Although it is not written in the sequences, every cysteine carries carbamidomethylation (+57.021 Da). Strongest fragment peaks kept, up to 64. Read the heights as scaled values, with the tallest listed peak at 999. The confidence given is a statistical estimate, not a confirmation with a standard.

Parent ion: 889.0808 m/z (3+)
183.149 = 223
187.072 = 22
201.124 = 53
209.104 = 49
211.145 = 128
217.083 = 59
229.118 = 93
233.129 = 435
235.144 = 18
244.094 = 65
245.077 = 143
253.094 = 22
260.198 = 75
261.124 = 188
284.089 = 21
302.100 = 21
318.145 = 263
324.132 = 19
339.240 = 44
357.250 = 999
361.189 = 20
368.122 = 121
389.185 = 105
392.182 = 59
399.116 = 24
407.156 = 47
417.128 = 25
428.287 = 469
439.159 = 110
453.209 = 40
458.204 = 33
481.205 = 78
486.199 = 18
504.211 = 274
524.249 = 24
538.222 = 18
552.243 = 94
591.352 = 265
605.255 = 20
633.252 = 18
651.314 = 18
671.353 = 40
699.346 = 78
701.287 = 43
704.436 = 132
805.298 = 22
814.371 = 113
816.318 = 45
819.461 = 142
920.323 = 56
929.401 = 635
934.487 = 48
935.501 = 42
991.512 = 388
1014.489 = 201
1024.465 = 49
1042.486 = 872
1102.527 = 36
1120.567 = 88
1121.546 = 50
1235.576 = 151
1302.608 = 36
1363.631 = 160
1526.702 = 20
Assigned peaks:
y2 +IK 260.198
y3 +P 357.250
y4 +A 428.287
y5 +Y 591.352
y6 +I 704.436
y7 +D 819.461
y8 +D 934.487
y9 +G 991.512
y11 +DE 1235.576
y13 +GA 1363.631
y14 +Y 1526.702
b2 +ID 229.118
b3 +Y 392.182
b6 +VAH 699.346
b7 +D 814.371
b8 +D 929.401
b9 +I 1042.486
b11 +PY 1302.608
y3-H2O 339.240
a2 201.124
a6 671.353
a9 1014.489
int. IP-CO 183.149
int. AD 187.072
int. AH 209.104
int. IP 211.145
int. DE-CO 217.083
int. PY-CO 233.129
int. GAD 244.094
int. DE 245.077
int. HD 253.094
int. PY 261.124
int. DEG-H2O 284.089
int. DEG 302.100
int. PYG 318.145
int. AHD 324.132
int. HDD 368.122
int. PYGA 389.185
int. YGAD 407.156
int. DEGD 417.128
int. AHDD 439.159
int. HDDI 481.205
int. PYGAD 504.211
int. PYGADE 633.252
Best match: IDYVAHDDIPYGADEGDDIYAPIK - 99%
Modifications: none | Elemental formula: C120H173N27O42 | Mass error: -1.0 ppm | Bond coverage: 17 of 23 | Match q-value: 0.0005 | Species: Sordaria macrospora | Neutral mass: 2664.221 Da | Residues the ladder does not order: I1-D2, V4-H6, G12-A13, D14-E15, I23-K24

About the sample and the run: Organism of origin: Sordaria macrospora. Recorded for this sample: material: mycelium, biotin affinity-enriched proteins; medium: Biomalt maize medium. Proteins were subjected to digestion with trypsin. Instrument used: Q Exactive HF. Fragments with a clear isotope pattern were recalculated as singly charged ions.